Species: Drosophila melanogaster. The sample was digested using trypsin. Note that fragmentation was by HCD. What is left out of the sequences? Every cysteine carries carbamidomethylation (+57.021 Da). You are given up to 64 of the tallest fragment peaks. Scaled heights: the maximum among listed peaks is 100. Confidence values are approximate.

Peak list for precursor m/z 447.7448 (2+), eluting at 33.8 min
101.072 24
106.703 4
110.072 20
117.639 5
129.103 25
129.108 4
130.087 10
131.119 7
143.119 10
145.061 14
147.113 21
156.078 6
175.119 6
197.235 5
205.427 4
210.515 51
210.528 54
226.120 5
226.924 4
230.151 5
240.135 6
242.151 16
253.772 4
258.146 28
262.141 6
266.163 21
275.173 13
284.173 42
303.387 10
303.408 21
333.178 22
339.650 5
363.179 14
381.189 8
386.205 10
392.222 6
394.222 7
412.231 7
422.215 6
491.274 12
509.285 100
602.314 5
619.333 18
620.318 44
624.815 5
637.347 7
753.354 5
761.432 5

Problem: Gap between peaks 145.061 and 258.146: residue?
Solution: Gap 113.085: leucine or isoleucine (L/I), residue mass 113.084.

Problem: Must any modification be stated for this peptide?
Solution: No.

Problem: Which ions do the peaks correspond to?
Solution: 147.113 y1 +K, 284.173 y2 +H, 412.231 y3 +Q, 509.285 y4 +P, 637.347 y5 +Q, 145.061 b2 +SG, 258.146 b3 +L, 386.205 b4 +Q, 129.103 y1-H2O, 130.087 y1-NH3, 266.163 y2-H2O, 394.222 y3-H2O, 491.274 y4-H2O, 620.318 y5-NH3, 240.135 b3-H2O, 230.151 a3, 226.120 internal QP, 242.151 internal LQ, 363.179 internal PQH, 101.072 immonium Q, 110.072 immonium H

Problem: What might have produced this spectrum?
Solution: SGLQPQHK
Posterior probability: 0.99

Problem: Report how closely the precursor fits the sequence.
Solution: Theoretical m/z = 447.7432, thus error = +3.5 ppm.

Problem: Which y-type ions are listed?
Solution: y1, y2, y3, y4 and y5.

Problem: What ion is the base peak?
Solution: m/z 509.285 is due to y4, that is, the last 4 residues (PQHK), charge 1+.

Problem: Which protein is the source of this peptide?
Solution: Large ribosomal subunit protein mL64 (CRIF, Q9VP13), residues 50 to 57.